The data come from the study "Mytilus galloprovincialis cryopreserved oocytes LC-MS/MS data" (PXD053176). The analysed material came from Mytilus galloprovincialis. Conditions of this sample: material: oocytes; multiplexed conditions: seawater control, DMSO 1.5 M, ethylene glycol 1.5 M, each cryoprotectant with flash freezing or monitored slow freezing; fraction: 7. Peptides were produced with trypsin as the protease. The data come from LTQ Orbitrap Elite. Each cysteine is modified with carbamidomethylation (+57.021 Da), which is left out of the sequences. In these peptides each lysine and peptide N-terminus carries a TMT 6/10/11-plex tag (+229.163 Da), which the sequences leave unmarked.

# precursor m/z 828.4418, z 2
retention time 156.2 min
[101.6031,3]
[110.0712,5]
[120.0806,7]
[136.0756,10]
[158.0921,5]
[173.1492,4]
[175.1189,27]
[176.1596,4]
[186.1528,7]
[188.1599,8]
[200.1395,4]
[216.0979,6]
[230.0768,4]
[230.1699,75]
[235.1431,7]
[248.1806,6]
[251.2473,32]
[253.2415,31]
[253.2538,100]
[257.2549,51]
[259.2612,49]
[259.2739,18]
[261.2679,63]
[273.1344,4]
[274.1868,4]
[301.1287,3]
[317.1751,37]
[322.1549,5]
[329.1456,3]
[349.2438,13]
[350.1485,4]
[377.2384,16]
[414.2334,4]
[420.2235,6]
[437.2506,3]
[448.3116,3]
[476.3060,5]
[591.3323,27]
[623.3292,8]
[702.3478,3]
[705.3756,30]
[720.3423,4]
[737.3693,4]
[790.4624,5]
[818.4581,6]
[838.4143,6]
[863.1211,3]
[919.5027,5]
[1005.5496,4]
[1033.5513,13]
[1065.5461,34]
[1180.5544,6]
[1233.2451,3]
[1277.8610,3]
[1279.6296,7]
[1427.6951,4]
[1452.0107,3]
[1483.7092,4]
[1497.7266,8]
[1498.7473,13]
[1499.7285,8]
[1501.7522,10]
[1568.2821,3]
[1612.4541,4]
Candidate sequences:
  FVDNLTNWYVR (very high, 99%)
Mods: only the fixed ones | Theoretical neutral mass: 1654.8670 Da | Precursor error: +1.2 ppm | Bonds covered: 10 of 10 | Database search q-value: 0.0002 | Species: Mytilus galloprovincialis | Stretches of unproven order: none
Matched peaks: y1 175.12 | y2 274.19 | y3 437.25 | y4 623.33 | y5 737.37 | y6 838.41 | y8 1065.55 | y10 1279.63 | b1 377.24 | b2 476.31 | b3 591.33 | b4 705.38 | b5 818.46 | b6 919.50 | b7 1033.55 | y1-NH3 158.09 | y3-NH3 420.22 | y5-NH3 720.34 | a1 349.24 | a2 448.31 | a5 790.46 | a7 1005.55 | int(VDN) 329.15 | imm. F 120.08 | imm. Y 136.08 | whole tag 230.17